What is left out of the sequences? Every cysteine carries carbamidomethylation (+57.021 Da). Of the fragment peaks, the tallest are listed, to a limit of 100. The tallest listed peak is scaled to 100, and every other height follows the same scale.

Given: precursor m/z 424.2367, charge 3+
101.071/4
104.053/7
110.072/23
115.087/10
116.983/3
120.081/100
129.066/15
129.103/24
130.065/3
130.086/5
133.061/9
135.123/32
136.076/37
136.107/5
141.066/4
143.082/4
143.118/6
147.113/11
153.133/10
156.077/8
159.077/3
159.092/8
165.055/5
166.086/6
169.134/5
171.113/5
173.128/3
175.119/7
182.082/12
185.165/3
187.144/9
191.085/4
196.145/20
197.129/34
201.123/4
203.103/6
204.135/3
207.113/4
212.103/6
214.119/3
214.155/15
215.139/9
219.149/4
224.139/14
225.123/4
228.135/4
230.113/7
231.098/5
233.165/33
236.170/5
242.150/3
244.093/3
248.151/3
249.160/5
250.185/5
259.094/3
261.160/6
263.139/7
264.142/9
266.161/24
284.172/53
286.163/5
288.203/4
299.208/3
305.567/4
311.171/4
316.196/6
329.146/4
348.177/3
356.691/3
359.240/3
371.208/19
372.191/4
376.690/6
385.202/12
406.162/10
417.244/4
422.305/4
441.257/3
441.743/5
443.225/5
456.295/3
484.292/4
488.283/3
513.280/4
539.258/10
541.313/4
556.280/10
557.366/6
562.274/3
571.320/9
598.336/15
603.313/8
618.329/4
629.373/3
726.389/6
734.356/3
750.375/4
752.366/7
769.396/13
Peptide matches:
1. QIFLGGVDR(cit)HK (highly likely)
Modifications: citrullination on R9 | Elemental formula: C57H91N17O16 | Matched intensity: 45% | Bonds covered: 8 of 10 | Source protein: ADP/ATP translocase 1 (Slc25a4, P48962)
Interpreted peaks:
* 101.07 = a1
* 110.07 = imm H
* 120.08 = imm F
* 129.10 = y1-H2O
* 130.09 = y1-NH3
* 147.11 = y1
* 214.12 = int(GGV)
* 214.16 = a2
* 224.14 = b2-H2O
* 225.12 = b2-NH3
* 228.14 = int(LGG)
* 242.15 = b2
* 266.16 = y2-H2O
* 284.17 = y2
* 329.15 = int(GGVD)
* 348.18 = y6-NH3++
* 356.69 = y6++
* 371.21 = b3-H2O
* 372.19 = b3-NH3
* 376.69 = y7-NH3++
* 385.20 = y7++
* 441.26 = y3
* 441.74 = y8++
* 484.29 = b4-H2O
* 539.26 = y4-NH3
* 541.31 = b5-H2O
* 556.28 = y4
* 598.34 = b6-H2O
* 752.37 = y7-NH3
* 769.40 = y7

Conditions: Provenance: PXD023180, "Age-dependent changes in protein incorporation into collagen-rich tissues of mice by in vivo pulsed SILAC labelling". Source species: Mus musculus. Recorded for this sample: treatment: pulsed SILAC heavy lysine diet. The proteins had been digested by trypsin. The method of fragmentation was HCD.